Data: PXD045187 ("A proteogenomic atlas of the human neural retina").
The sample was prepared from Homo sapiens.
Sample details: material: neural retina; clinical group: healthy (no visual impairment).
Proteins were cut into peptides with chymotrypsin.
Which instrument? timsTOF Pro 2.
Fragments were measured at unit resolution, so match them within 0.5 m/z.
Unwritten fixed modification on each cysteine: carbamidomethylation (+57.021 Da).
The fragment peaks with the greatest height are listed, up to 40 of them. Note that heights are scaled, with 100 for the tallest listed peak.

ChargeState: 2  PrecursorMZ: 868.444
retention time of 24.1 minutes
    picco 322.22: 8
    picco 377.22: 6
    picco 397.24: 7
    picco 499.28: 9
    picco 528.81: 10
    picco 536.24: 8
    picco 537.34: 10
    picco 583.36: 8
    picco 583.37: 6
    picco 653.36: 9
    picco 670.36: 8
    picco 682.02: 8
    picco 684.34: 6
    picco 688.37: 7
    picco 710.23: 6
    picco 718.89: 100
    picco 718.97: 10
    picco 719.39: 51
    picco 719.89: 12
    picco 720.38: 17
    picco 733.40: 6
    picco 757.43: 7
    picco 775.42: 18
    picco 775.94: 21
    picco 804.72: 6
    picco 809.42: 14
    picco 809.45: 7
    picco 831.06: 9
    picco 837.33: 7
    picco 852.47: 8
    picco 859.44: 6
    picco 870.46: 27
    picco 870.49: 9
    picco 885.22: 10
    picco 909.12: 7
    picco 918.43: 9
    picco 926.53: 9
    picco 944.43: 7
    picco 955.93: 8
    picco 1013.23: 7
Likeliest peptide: GELPEGTSITVDSKRF [very strong, 99%]
Chemical formula: C75H122N20O27; Monoisotopic mass: 1734.8788 Da; Intensity explained: 38%; Bond coverage: 8 of 15; Protein: Transcriptional regulator protein Pur-beta (PURB, Q96QR8); Position in protein: 217-232
Marked peaks: y13++ (718.89), y14++ (775.42), y4 (537.34), y15-H2O++ (831.06), y2 (322.22), b6 (583.36), y7 (852.47), y12++ (670.36), b4 (397.24), p-H2O++ (859.44), b7 (684.34), y6-H2O (733.40)